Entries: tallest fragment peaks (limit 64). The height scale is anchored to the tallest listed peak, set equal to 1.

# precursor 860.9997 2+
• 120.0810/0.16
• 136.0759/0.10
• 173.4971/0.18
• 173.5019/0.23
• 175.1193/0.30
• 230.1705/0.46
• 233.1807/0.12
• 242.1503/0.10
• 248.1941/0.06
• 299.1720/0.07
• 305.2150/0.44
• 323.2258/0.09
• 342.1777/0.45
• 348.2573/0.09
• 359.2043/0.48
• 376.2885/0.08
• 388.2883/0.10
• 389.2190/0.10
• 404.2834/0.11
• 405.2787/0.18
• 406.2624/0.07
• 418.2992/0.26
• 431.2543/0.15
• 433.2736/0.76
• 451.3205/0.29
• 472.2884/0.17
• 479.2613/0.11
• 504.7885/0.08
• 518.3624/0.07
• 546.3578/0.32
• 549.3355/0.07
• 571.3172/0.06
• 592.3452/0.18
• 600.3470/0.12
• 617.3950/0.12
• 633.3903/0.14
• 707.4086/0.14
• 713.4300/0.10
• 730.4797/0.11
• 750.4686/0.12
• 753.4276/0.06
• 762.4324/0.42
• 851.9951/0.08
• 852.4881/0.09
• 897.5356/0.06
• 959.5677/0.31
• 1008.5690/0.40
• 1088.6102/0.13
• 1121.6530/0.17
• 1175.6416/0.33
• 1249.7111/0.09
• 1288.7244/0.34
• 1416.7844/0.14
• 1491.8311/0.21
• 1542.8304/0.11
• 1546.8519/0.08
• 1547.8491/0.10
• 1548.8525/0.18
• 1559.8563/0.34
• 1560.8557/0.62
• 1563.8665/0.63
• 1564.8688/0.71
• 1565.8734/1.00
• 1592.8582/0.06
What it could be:
1. (tmtpro)-QLSEVFIQLPSR (confidence 99%)
Modified residues: a TMTpro tag on the N-terminus
Mass error: +0.3 ppm
Matched intensity: 44%
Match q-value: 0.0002
Precursor neutral mass: 1719.985 Da
Order not shown by the fragments: V5-F6, P10-S11
Fragment ions: 120.0810 Imm-F | 175.1193 y1 | 242.1503 internal IQ | 305.2150 cleaved tag | 342.1777 y3-NH3 | 359.2043 y3 | 389.2190 internal FIQ | 405.2787 a1 | 433.2736 b1 | 472.2884 y4 | 518.3624 a2 | 546.3578 b2 | 600.3470 y5 | 633.3903 b3 | 713.4300 y6 | 762.4324 b4 | 851.9951 precursor-H2O^2+ | 852.4881 precursor-NH3^2+ | 959.5677 y8 | 1008.5690 b6 | 1088.6102 y9 | 1121.6530 b7 | 1175.6416 y10 | 1249.7111 b8 | 1288.7244 y11

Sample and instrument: Species: Rattus norvegicus. Enzyme used for proteolysis: trypsin. Acquisition details: instrument Orbitrap Fusion, fragmentation HCD.